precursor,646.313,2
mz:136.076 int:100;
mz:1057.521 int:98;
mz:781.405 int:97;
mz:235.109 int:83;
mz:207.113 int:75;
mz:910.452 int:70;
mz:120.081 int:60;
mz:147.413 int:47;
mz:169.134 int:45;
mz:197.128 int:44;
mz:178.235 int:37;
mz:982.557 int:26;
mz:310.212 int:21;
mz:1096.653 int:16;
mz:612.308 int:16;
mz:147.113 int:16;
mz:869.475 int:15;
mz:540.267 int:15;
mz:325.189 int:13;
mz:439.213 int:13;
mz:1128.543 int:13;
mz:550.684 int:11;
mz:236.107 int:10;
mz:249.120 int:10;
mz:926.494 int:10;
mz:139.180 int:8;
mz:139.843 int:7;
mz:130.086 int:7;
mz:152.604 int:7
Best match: YAFEGLATYEK
How sure: 99%
Elemental formula: C61H86N12O19
Theoretical neutral mass: 1290.6132 Da
Explained intensity: 65%
Backbone bonds with an ion: 7 of 10
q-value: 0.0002
Matched peaks:
ion	m/z
F immonium	120.081
y1-NH3	130.086
Y immonium	136.076
y1	147.113
a2	207.113
b2	235.109
y3	439.213
y4	540.267
y7	781.405
y8	910.452
y9	1057.521
y10	1128.543

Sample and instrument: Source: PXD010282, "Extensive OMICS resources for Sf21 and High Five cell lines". Species listed for the study: Spodoptera frugiperda and Trichoplusia ni. Conditions of this sample: strain: High Five; material: cells; extract: tryptic peptides, high pH reversed-phase prefractionated; method: MaxQuant Andromeda peak list, HCD FTMS. Proteolysis: trypsin. Fragment peaks have been charge-reduced to 1+ wherever their charge could be determined.